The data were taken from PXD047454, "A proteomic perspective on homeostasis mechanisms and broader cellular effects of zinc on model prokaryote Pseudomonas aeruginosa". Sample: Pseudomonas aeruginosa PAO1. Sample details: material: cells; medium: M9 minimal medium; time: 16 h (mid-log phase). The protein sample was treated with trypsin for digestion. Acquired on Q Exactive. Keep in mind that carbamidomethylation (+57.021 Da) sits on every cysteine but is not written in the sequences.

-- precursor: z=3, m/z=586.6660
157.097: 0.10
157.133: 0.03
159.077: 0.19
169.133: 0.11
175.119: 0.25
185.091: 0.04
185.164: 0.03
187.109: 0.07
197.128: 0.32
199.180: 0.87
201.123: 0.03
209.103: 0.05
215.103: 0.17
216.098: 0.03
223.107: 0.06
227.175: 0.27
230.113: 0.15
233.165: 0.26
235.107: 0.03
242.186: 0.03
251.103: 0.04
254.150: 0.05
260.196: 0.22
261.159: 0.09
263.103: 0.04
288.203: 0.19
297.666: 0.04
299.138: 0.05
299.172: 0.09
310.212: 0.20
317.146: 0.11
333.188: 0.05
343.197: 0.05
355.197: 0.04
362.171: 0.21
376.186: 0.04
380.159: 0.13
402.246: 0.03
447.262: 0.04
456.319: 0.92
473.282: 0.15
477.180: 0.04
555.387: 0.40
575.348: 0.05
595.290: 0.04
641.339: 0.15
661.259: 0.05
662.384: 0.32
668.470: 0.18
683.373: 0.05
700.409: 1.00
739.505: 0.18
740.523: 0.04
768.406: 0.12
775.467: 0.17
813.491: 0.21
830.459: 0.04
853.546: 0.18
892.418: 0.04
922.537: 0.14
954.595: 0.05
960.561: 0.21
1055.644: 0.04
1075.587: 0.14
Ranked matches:
1. IISAASCTTNAIVPVLK (99%)
Chemical formula: C77H136N20O24S | Explained intensity: 41% | Cleavages seen: 9 of 16 | Species: Pseudomonas aeruginosa | Observed mass: 1756.976 Da
Identified fragments: 199.180 [a2], 227.175 [b2], 230.113 [internal SAA], 242.186 [y2-H2O], 260.196 [y2], 299.172 [internal NAI], 310.212 [internal IVP], 317.146 [internal TTN], 343.197 [internal ISAA], 456.319 [y4], 555.387 [y5], 668.470 [y6], 739.505 [y7], 853.546 [y8], 954.595 [y9], 1055.644 [y10]